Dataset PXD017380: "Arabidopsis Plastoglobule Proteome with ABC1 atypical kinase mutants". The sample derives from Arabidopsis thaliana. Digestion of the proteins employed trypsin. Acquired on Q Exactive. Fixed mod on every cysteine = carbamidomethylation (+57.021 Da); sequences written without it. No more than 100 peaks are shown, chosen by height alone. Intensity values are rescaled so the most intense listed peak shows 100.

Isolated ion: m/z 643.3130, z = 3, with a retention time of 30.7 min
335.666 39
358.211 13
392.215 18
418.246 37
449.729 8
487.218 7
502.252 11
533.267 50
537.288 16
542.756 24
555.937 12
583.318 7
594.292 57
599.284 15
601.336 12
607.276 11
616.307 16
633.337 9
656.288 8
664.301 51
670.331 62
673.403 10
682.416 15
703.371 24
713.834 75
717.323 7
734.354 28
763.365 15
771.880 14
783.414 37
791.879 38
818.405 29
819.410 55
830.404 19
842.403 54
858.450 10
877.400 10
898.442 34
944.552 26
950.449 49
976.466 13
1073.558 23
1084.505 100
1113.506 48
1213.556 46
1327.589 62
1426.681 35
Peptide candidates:
- FPTGVVNEGEDIHDGSVR (confidence 0.99)
Modifications: none; Chemical formula: C82H126N24O30; Calculated mass: 1926.9072 Da; Share of listed intensity explained: 65%; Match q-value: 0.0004; Precursor neutral mass: 1926.917 Da; Residues the ladder does not order: G9-E10, G15-V17
Ions assigned: 335.666: y6++; 392.215: y7++; 418.246: y4+; 449.729: y8++; 533.267: y5+; 542.756: y10++; 583.318: b6-H2O+; 594.292: y17+++; 601.336: b6+; 607.276: y11++; 664.301: y12++; 670.331: y6+; 713.834: y13++; 763.365: y14++; 783.414: y7+; 791.879: y15++; 842.403: y16++; 877.400: b17++; 898.442: y8+; 1084.505: y10+; 1213.556: y11+; 1327.589: y12+; 1426.681: y13+